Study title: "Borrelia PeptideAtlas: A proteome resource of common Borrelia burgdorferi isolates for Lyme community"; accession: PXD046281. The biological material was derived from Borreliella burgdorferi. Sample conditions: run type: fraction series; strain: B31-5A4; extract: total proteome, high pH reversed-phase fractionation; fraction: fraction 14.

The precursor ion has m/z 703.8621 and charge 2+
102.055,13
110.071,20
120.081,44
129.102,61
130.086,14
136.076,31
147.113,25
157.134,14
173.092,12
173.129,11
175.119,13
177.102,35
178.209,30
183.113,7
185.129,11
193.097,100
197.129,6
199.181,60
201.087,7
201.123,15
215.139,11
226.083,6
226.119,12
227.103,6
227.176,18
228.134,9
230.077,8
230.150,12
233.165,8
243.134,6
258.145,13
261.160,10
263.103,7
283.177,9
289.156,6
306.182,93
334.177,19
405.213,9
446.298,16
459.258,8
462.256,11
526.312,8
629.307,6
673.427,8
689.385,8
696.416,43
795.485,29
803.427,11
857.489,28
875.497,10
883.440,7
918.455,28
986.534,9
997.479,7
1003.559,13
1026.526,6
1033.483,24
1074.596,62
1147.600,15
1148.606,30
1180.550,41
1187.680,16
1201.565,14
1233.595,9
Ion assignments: 147.11 is y1 +K; 462.26 is y4 +DLS; 689.39 is y6 +NL; 803.43 is y7 +N; 918.46 is y8 +N[Deamidated]; 1033.48 is y9 +D; 1180.55 is y10 +F; 227.18 is b2 +LI; 129.10 is y1-H2O; 130.09 is y1-NH3; 199.18 is a2; 120.08 is imm. F
Candidate peptides:
1. LIFDN[Deamidated]NNLDLSK (90%)
2. LIFDNN[Deamidated]NLDLSK (10%)
The peaks do not settle the modification site.
Mods: deamidation on N5; Formula: C62H99N15O22; Theoretical neutral mass: 1405.7089 Da; Matched intensity: 27%; Order not shown by the fragments: N7-L8, D9-S11